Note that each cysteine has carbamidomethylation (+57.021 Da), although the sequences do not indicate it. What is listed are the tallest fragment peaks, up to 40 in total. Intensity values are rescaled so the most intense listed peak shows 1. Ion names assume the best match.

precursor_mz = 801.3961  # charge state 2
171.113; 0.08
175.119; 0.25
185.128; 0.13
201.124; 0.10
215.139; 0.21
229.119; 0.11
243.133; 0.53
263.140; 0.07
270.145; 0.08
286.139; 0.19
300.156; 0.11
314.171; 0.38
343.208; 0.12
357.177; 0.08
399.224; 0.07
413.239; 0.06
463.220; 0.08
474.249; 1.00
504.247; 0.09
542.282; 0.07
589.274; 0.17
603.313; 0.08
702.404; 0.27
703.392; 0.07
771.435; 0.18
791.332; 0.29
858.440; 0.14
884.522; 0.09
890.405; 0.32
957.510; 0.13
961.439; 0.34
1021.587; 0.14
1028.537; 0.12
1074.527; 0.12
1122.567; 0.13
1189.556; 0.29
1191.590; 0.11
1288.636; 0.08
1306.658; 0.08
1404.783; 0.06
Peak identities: 474.249 [y4], 243.133 [b2], 314.171 [b3], 961.439 [y9], 890.405 [y8], 1189.556 [y11], 791.332 [y7], 175.119 [y1], 215.139 [a2], 286.139 [internal-AVD], 589.274 [y5], 185.128 [internal-LA], 1074.527 [y10], 229.119 [internal-DL], 300.156 [internal-EAV], 201.124 [internal-DL-CO], 1288.636 [y12], 171.113 [internal-AV], 399.224 [internal-AVDL], 413.239 [b4]
Peptide: LEAVDLAVSDDPMAR
Certainty: very high
Monoisotopic mass: 1600.7767 Da
Precursor error: +0.6 ppm
Cleavages seen: 10 of 14
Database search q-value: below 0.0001
From protein: UvrABC system protein B (uvrB, Q5LVZ9)
Organism: Ruegeria pomeroyi
Precursor neutral mass: 1600.778 Da
Order taken from the database: L1-E2, S9-D10, P12-A14

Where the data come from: The study covers Alteromonas macleodii and Ruegeria pomeroyi DSS-3. Sample details: strain: DSS-3; material: cells; medium: acetate. enzyme=trypsin. MS used: Orbitrap Fusion.